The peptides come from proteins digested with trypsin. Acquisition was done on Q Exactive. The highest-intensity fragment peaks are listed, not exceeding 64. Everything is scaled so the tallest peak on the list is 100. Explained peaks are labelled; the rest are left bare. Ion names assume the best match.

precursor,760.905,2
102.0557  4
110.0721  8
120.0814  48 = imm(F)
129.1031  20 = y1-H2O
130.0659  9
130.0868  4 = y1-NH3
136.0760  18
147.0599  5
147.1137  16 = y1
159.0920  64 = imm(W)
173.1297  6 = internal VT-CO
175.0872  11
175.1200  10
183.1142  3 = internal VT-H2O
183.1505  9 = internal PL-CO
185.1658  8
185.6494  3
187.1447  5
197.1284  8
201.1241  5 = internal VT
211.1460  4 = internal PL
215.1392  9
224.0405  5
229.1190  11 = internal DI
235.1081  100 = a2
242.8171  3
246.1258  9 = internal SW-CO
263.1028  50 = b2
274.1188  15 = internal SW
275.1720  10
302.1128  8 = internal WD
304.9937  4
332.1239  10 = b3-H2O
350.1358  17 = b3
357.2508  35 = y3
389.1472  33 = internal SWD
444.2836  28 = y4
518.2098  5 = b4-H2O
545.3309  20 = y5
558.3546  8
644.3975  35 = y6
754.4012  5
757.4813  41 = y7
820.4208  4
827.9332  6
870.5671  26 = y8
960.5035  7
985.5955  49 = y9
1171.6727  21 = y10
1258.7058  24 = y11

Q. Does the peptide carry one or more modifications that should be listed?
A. No reportable modification.

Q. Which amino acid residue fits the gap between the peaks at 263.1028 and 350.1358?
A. Subtraction gives 87.0330, which matches the residue mass of serine (S) (87.0320).

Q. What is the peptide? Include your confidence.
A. DFSWDIIVTSPLK, very high, 99%

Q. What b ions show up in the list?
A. b2 and b3.

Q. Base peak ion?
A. Ion: a2. m/z: 235.1081. Corresponds to the first 2 residues (DF), charge 1+, minus CO.